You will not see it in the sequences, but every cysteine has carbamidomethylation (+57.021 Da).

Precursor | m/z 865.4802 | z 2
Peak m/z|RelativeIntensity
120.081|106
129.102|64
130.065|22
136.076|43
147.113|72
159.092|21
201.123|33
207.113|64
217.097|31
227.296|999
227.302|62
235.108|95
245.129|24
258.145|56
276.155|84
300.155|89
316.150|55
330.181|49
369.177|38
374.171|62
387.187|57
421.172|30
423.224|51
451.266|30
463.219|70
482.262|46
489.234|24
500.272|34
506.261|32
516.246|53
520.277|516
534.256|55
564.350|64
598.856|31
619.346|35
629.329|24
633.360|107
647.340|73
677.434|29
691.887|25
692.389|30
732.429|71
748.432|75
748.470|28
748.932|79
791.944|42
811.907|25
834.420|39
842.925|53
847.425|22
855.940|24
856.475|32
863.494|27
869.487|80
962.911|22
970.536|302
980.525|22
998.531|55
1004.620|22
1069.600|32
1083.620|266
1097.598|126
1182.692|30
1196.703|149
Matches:
#1 FSLDALITHVLPFEK (prob. 99%)
Modified residues: none
Calculated monoisotopic mass: 1728.9451 Da
Mass error: +0.5 ppm
Share of listed intensity explained: 67%
Cleavages seen: 14 of 14
Order not fixed by the main ion series: none
Ions assigned: 120.081: F immonium, 129.102: y1-18, 147.113: y1, 201.123: SL internal, 207.113: a2, 217.097: b2-18, 235.108: b2, 245.129: PF internal, 258.145: y2-18, 276.155: y2, 300.155: LDA internal, 316.150: SLD internal, 330.181: b3-18, 374.171: PFE internal, 387.187: SLDA internal, 423.224: y3, 451.266: ITHV internal, 463.219: b4, 506.261: a5, 516.246: b5-18, 520.277: y4, 534.256: b5, 598.856: y10^2, 619.346: a6, 629.329: b6-18, 633.360: y5, 647.340: b6, 691.887: y12^2, 692.389: y12^2 13C, 732.429: y6, 748.432: y13^2, 748.932: y13^2 13C, 791.944: y14^2, 856.475: precursor-18^2, 869.487: y7, 970.536: y8, 980.525: b9-18, 998.531: b9, 1069.600: a10, 1083.620: y9, 1097.598: b10, 1196.703: y10

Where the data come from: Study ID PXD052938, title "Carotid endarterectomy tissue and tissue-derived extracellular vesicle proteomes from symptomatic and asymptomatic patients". The material is from Homo sapiens. Carotid endarterectomy specimens from symptomatic and asymptomatic patients were dissected into the maximally diseased plaque zone and adjacent marginal zones. Extracellular vesicles were isolated from each region and profiled by label-free proteomics alongside a subset of intact tissues. The aim is to see how the plaque vesicle proteome differs by symptom status and tissue region. Proteolysis was carried out with trypsin. Precursors were fragmented using HCD; instrument: Orbitrap Exploris 480.